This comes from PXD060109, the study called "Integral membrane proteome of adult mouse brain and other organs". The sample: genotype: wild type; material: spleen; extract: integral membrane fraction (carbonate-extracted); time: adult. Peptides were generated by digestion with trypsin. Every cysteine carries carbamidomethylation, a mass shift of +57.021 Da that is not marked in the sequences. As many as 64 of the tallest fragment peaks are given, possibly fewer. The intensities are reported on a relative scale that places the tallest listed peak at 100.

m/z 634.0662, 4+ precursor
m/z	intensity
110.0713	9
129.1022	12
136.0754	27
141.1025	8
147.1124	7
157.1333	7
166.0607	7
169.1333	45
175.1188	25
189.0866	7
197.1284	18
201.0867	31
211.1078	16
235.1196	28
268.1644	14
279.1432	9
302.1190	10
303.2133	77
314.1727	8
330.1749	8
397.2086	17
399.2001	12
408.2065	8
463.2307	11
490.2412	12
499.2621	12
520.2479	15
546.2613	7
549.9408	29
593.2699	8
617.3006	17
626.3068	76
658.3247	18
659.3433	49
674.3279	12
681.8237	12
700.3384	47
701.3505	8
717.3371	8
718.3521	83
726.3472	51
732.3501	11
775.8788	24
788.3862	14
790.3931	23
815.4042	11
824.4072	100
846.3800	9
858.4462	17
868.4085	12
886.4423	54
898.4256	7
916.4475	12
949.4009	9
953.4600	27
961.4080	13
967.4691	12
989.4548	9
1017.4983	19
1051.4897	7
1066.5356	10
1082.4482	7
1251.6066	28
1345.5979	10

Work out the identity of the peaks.
y1 +R = 175.12 | y2 +K = 303.21 | y6 = 659.34 | y6^2 = 330.17 | y7 +E = 788.39 | y8 +Q = 916.45 | y9 +T = 1017.50 | y11 +PH = 1251.61 | y11^2 = 626.31 | y13^2 +AE = 726.35 | y14^2 +V = 775.88 | y15^2 +P = 824.41 | y15^3 = 549.94 | b4 = 463.23 | b5 +G = 520.25 | b6 +P = 617.30 | b7 +T = 718.35 | b8 +P = 815.40 | b8^2 = 408.21 | b9 +A = 886.44 | y12-H2O^2 = 681.82 | y13-H2O^2 = 717.34 | b2-H2O = 211.11 | b7-H2O = 700.34 | b8-H2O^2 = 399.20 | a9 = 858.45 | int VP-CO = 169.13 | int VP = 197.13 | int AE = 201.09 | int PH = 235.12 | int APV = 268.16 | int PVAE = 397.21 | int PHGPT = 490.24 | int PHTQE = 593.27 | imm H = 110.07

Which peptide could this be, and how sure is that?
{"(+42.01)-SVPHGPTPAPVAEPHTQEPGSDKR": 0.99}

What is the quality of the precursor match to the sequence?
We calculate m/z 634.0662, so the error is 0.0 ppm.